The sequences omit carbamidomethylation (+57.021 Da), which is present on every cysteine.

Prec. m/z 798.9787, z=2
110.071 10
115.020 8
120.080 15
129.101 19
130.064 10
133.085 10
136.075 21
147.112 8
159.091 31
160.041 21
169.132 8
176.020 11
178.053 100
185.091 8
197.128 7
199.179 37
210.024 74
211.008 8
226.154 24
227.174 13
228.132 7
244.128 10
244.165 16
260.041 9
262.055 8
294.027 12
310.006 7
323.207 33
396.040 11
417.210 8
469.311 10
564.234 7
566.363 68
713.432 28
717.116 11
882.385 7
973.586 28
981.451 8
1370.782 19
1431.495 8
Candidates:
1. ILGGPSVFIFPPKPK, probability 0.65
2. LLGGPSVFIFPPKPK, probability 0.20
3. LLGGPSVFLFPPKPK, probability 0.10
These differ only by I and L, which have the same mass.
Neutral mass: 1595.943 Da
Fragment matches (best match):
147.112,y1+
244.165,y2+
469.311,y4+
566.363,y5+
713.432,y6+
973.586,y8+
1370.782,y13+
227.174,b2+
129.101,y1-H2O+
226.154,y2-H2O+
323.207,b4-H2O+
199.179,a2+
228.132,LGG internal
120.080,immonium F

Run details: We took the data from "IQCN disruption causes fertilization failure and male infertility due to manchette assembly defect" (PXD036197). The sample material stems from Mus musculus. Sample details: strain: C57BL/6J; material: testis; time: 8 weeks of age; extract: calmodulin immunoprecipitation eluate. Proteins were subjected to digestion with trypsin. The mass spectrometer used for acquisition was Q Exactive HF. Where isotope peaks gave a fragment's charge, it was converted to its singly charged m/z.